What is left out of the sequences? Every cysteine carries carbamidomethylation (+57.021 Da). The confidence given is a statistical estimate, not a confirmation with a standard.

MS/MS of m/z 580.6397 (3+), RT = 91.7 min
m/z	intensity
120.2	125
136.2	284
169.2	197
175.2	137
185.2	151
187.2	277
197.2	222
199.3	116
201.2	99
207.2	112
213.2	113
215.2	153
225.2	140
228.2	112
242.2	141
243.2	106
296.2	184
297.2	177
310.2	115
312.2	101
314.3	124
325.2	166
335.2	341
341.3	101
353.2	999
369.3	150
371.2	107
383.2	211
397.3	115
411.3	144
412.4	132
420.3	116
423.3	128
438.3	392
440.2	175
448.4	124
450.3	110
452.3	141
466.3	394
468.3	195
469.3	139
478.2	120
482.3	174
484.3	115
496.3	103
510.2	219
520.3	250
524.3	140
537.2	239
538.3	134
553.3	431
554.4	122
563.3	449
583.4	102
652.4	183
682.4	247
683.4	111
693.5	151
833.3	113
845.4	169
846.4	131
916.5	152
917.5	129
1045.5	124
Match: [Delta:H(2)C(2)]-QSLGGLIEAYEAVAHR
Confidence: 90%
Calculated mass: 1738.9002 Da
Precursor error: -1.7 ppm
Cleavages seen: 11 of 15
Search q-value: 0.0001
Labelled peaks: y_5+ = 553.3; imm. Y = 136.2; y_6+ = 682.4; y_3+ = 383.2; y_4+ = 482.3; y_7+ = 845.4; y_8+ = 916.5; y_13++ = 693.5; b_2+ = 242.2; b_5-NH3+ = 452.3; y_1+ = 175.2; y_7++ = 423.3; y_9+ = 1045.5; b_9++ = 448.4; y_5+ iso1 = 554.4; y_6+ iso1 = 683.4; y_2+ = 312.2

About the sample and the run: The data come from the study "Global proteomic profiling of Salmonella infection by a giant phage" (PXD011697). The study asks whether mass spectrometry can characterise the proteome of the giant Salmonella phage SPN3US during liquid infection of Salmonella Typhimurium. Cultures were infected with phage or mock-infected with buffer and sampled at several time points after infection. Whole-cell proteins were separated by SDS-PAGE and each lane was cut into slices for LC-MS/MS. Digestion was done with trypsin. The data come from Orbitrap Fusion Lumos. Expect fragment mass errors of up to 0.5 m/z.